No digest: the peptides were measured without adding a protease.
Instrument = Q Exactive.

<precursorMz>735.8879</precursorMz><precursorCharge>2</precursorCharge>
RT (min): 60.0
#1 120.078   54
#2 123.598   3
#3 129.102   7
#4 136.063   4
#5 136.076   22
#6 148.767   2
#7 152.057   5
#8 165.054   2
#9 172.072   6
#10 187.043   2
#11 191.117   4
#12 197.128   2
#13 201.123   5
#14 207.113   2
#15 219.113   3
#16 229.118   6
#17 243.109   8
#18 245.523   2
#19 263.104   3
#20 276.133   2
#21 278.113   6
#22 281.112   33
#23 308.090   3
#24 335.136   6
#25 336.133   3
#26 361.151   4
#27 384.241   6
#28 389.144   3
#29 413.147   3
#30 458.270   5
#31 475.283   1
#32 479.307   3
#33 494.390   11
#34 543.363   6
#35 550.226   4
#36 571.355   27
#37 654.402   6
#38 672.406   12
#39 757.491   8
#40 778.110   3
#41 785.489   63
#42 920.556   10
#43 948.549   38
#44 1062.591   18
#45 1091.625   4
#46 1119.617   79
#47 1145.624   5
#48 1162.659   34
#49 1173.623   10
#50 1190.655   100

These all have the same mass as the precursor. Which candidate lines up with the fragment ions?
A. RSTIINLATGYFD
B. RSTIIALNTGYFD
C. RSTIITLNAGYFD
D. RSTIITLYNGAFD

RSTIITLYNGAFD, labeled D.

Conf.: 99%
Annotation: b_11 (1190.655), b_10 (1119.617), b_7 (785.489), F immonium (120.078), b_8 (948.549), a_11 (1162.659), y_2 (281.112), b_5 (571.355), Y immonium (136.076), b_9 (1062.591), b_6 (672.406), a_8 (920.556), b_11-NH3 (1173.623), int(NGA) (243.109), a_7 (757.491), a_5 (543.363), int(NG) (172.072), int(YNG) (335.136), int(YN) (278.113), b_7-H2O²⁺ (384.241), b_4 (458.270), int(AF-CO) (191.117), a_10 (1091.625), int(AF) (219.113), y_2-H2O (263.104), int(GAF) (276.133)